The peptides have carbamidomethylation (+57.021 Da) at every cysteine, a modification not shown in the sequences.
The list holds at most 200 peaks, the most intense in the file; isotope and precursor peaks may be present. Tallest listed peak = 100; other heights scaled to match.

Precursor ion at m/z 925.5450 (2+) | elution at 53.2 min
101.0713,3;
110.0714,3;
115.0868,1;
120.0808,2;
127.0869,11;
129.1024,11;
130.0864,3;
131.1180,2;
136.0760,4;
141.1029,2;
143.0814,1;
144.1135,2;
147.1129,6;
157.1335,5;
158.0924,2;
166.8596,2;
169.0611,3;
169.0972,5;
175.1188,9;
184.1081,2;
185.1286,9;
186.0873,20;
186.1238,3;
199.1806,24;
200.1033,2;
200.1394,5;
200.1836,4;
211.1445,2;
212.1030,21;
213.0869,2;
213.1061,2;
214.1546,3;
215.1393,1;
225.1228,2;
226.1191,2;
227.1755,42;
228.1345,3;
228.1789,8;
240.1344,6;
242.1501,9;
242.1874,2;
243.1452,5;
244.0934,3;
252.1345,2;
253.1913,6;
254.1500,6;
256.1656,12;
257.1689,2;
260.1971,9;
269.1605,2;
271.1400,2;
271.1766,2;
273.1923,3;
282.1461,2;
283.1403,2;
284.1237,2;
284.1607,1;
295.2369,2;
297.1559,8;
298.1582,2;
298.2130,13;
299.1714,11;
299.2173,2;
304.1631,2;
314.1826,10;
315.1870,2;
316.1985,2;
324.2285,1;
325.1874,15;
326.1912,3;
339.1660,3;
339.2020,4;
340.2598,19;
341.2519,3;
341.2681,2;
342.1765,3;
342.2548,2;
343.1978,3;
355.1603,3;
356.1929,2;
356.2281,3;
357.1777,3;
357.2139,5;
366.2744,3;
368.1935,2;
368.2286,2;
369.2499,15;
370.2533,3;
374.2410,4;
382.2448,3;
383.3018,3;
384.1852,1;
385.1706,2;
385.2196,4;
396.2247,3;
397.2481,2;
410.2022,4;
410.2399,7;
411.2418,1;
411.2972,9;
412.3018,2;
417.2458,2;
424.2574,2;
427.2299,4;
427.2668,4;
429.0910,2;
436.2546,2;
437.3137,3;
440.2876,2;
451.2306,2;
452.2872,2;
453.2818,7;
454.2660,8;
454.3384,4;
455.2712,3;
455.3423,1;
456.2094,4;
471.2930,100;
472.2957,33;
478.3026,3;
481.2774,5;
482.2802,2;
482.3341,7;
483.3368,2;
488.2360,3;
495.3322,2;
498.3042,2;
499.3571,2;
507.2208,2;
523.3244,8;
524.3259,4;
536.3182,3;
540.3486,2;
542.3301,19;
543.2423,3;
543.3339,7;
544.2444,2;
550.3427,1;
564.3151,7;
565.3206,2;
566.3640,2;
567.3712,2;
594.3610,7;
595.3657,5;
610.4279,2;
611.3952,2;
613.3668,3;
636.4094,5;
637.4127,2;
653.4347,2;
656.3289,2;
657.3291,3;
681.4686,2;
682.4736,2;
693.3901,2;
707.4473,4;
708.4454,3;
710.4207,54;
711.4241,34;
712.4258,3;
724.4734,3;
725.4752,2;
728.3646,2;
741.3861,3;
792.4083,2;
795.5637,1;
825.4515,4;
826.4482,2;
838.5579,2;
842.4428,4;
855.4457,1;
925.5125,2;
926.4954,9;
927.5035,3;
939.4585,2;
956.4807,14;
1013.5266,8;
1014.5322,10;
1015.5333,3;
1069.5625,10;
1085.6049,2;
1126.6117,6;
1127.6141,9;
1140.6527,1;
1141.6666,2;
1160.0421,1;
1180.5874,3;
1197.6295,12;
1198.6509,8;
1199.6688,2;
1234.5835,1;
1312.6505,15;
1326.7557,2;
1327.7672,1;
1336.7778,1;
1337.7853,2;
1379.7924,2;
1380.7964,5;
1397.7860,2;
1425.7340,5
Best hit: LLLAAK(carb)ALSTDPAAPNLK - confident, 99%
Molecular formula: C83H144N22O25 | Mass error: +4.4 ppm | Matched intensity: 62% | Cleavages seen: 15 of 17 | Residues the ladder does not order: S9-T10
What each peak is:
* 115.0868 = internal AA-CO
* 129.1024 = y1-H2O
* 130.0864 = y1-NH3
* 141.1029 = internal PA-CO
* 143.0814 = internal AA
* 147.1129 = y1
* 157.1335 = internal LA-CO
* 169.0972 = internal PA
* 184.1081 = internal PN-CO
* 185.1286 = internal LA
* 199.1806 = a2
* 200.1394 = internal NL-CO
* 200.1836 = a2 iso1
* 212.1030 = internal PN
* 213.0869 = internal DP
* 213.1061 = internal PN iso1
* 227.1755 = b2
* 228.1345 = internal NL
* 228.1789 = b2 iso1
* 240.1344 = internal PAA
* 242.1874 = y2-H2O
* 243.1452 = internal AK(carb)
* 256.1656 = internal LAA
* 257.1689 = internal LAA iso1
* 260.1971 = y2
* 283.1403 = internal APN
* 284.1237 = internal DPA
* 298.2130 = internal LLA
* 299.2173 = internal LLA iso1
* 314.1826 = internal AAK(carb)
* 315.1870 = internal AAK(carb) iso1
* 325.1874 = internal PNL
* 326.1912 = internal PNL iso1
* 340.2598 = b3
* 355.1603 = internal DPAA
* 356.2281 = y3-H2O
* 357.2139 = y3-NH3
* 369.2499 = internal LLAA
* 370.2533 = internal LLAA iso1
* 374.2410 = y3
* 383.3018 = a4
* 385.1706 = internal TDPA
* 385.2196 = internal AAK(carb)A
* 396.2247 = internal APNL
* 411.2972 = b4
* 412.3018 = b4 iso1
* 427.2668 = internal LAAK(carb)
* 451.2306 = internal PAAPN
* 453.2818 = y4-H2O
* 454.2660 = y4-NH3
* 454.3384 = a5
* 455.2712 = y4-NH3 iso1
* 455.3423 = a5 iso1
* 471.2930 = y4
* 472.2957 = y4 iso1
* 482.3341 = b5
* 483.3368 = b5 iso1
* 542.3301 = y5
* 543.3339 = y5 iso1
* 564.3151 = internal PAAPNL
* 565.3206 = internal PAAPNL iso1
* 613.3668 = y6
* 636.4094 = b6-NH3
* 637.4127 = b6-NH3 iso1
* 653.4347 = b6
* 693.3901 = y7-NH3
* 707.4473 = b7-NH3
* 708.4454 = b7-NH3 iso1
* 710.4207 = y7
* 711.4241 = y7 iso1
* 712.4258 = y7 iso2
* 724.4734 = b7
* 725.4752 = b7 iso1
* 825.4515 = y8
* 826.4482 = y8 iso1
* 1013.5266 = y10
* 1014.5322 = y10 iso1
* 1015.5333 = y10 iso2
* 1126.6117 = y11
* 1379.7924 = b14

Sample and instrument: The sample under study is from Homo sapiens. Recorded for this sample: clinical group: histologically normal; time: adult; material: platelets; extract: SDS-PAGE gel protein fractionation; method: gel fractionation, LTQ Orbitrap Velos; fraction: 36. Cleaved with trypsin. Fragmented by HCD.